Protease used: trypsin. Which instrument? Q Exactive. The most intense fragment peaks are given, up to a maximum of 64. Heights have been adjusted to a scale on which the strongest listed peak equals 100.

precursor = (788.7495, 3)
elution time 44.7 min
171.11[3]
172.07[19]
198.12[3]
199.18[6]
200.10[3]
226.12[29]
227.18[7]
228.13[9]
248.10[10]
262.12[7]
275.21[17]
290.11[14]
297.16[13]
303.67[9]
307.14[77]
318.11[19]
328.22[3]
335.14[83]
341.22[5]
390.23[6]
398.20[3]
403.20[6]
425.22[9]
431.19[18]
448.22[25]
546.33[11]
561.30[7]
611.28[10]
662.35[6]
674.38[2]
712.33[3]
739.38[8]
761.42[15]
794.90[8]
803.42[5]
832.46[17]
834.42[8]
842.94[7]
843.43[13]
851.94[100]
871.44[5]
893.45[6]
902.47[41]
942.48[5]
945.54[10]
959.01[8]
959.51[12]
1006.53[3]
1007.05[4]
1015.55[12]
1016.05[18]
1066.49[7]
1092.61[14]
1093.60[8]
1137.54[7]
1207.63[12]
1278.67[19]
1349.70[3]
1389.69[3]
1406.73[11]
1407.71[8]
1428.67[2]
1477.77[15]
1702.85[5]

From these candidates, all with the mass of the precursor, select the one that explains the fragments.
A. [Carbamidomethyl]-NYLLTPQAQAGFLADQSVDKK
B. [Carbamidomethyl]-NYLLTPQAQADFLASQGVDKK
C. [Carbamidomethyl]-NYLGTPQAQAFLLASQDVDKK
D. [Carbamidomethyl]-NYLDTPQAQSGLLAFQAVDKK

The peptide is [Carbamidomethyl]-NYLLTPQAQADFLASQGVDKK (B).

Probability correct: 85%
Identified fragments: 851.94 -> y16++, 335.14 -> b2+, 307.14 -> a2+, 902.47 -> y17++, 226.12 -> internal-PQ, 448.22 -> b3+, 318.11 -> b2-NH3+, 1278.67 -> y12+, 172.07 -> b1+, 1016.05 -> y19++ iso1, 431.19 -> b3-NH3+, 832.46 -> y8+, 275.21 -> y2+, 761.42 -> y7+, 1477.77 -> y14+, 1092.61 -> y10+, 297.16 -> internal-PQA, 843.43 -> y16-NH3++, 1207.63 -> y11+, 959.51 -> y18++ iso1, 1015.55 -> y19++, 1406.73 -> y13+, 546.33 -> y5+, 945.54 -> y9+, 611.28 -> internal-PQAQAD, 425.22 -> internal-PQAQ, 959.01 -> y18++, 739.38 -> y14++, 794.90 -> y15-NH3++, 561.30 -> b4+, 227.18 -> internal-LL, 842.94 -> y16-H2O++, 199.18 -> internal-LL-CO, 390.23 -> y3+, 893.45 -> y17-H2O++, 662.35 -> b5+, 803.42 -> y15++, 1007.05 -> y19-NH3++, 328.22 -> internal-LLT, 200.10 -> internal-QA, 1389.69 -> y13-NH3+, 398.20 -> internal-TPQA, 198.12 -> internal-PQ-CO, 674.38 -> y6+